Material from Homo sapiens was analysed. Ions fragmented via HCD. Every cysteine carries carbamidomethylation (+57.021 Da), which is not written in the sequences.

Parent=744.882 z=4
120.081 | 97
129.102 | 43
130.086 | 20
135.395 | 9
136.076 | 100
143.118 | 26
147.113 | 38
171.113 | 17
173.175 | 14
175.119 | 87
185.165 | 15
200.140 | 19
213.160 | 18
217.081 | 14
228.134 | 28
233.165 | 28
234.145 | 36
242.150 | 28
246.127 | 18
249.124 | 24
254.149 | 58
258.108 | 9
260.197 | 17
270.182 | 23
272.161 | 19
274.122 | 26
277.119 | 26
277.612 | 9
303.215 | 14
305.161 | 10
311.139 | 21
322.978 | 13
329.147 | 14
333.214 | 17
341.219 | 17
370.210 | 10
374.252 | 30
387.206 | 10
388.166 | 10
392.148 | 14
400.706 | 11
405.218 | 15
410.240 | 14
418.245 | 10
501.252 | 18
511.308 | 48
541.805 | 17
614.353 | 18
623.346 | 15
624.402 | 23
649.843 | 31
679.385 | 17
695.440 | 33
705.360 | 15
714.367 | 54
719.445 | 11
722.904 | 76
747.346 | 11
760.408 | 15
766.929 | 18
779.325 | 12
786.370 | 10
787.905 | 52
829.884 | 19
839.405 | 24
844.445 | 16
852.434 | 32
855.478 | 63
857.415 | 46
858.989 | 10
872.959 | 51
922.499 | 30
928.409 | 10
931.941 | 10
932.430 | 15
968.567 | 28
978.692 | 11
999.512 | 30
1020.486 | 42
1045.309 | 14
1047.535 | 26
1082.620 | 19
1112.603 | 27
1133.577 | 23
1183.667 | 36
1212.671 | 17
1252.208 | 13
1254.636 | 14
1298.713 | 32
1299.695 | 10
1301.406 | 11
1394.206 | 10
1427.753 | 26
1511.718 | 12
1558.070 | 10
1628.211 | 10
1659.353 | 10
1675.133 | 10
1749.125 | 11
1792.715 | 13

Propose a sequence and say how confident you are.
GALQEASEAYLVGLFEDTNLCAIHAKR (99%)

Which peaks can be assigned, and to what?
120.081 immonium F, 136.076 immonium Y, 171.113 y(4)+++, 175.119 y(1), 242.150 b(3), 303.215 y(2), 370.210 b(4), 374.252 y(3), 392.148 int. FED, 511.308 y(4), 541.805 y(9)++, 624.402 y(5), 649.843 y(11)++, 695.440 y(6), 705.360 y(12)-H2O++, 714.367 y(12)++, 786.370 b(8), 787.905 y(13)++, 839.405 b(9)-H2O, 844.445 y(14)++, 855.478 y(7), 857.415 b(9), 872.959 y(15)++, 922.499 y(16)++, 968.567 y(8), 1020.486 b(10), 1082.620 y(9), 1133.577 b(11), 1183.667 y(10)